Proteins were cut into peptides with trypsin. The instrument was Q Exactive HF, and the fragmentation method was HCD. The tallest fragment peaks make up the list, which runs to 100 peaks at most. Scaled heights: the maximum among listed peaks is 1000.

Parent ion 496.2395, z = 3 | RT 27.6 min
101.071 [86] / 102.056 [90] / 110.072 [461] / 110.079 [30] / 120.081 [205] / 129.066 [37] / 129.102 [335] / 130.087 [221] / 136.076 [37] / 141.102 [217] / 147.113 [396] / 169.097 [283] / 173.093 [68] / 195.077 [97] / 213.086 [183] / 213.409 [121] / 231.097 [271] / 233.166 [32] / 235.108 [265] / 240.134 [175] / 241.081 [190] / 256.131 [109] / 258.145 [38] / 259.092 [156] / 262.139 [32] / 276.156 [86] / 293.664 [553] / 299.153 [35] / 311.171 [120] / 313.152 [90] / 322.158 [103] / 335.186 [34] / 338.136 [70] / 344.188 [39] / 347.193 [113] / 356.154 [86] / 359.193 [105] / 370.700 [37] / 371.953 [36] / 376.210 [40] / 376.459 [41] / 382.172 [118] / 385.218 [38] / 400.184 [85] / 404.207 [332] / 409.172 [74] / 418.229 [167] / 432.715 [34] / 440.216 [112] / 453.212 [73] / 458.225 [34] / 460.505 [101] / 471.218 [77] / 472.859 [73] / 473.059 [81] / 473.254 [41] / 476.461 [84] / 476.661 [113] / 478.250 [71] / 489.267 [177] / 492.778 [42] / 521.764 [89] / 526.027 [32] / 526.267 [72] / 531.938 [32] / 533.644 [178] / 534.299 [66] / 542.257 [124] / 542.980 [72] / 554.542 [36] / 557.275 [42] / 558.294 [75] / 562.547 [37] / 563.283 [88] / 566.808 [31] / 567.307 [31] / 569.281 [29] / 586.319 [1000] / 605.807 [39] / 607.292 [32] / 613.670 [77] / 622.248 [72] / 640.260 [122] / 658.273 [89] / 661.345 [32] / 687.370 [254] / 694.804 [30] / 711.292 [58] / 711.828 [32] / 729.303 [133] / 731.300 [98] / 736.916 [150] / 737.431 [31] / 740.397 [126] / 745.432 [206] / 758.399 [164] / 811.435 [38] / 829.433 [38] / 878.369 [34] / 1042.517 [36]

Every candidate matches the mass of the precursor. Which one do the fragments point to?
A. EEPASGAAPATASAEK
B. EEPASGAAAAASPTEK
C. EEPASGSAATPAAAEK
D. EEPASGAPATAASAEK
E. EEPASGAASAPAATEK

C

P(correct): 99%
Assignments: 102.056 (a1), 129.102 (y1-H2O), 130.087 (y1-NH3), 141.102 (internal PA-CO), 147.113 (y1), 169.097 (internal PA), 173.093 (internal AT), 231.097 (a2), 240.134 (internal PAA), 241.081 (b2-H2O), 256.131 (internal PAS), 258.145 (y2-H2O), 259.092 (b2), 276.156 (y2), 293.664 (y6²⁺), 311.171 (internal PAAA), 313.152 (internal PASG), 335.186 (y7-H2O²⁺), 338.136 (b3-H2O), 344.188 (y7²⁺), 347.193 (y3), 370.700 (y8-H2O²⁺), 400.184 (internal PASGS), 409.172 (b4-H2O), 418.229 (y4), 440.216 (internal PAAAE), 471.218 (internal PASGSA), 478.250 (y11-H2O²⁺), 489.267 (y5), 521.764 (y12-H2O²⁺), 557.275 (y13-H2O²⁺), 586.319 (y6), 605.807 (y14-H2O²⁺), 640.260 (b7-H2O), 658.273 (b7), 687.370 (y7), 711.292 (b8-H2O), 729.303 (b8), 740.397 (y8-H2O), 758.399 (y8), 811.435 (y9-H2O), 829.433 (y9), 1042.517 (y12-H2O)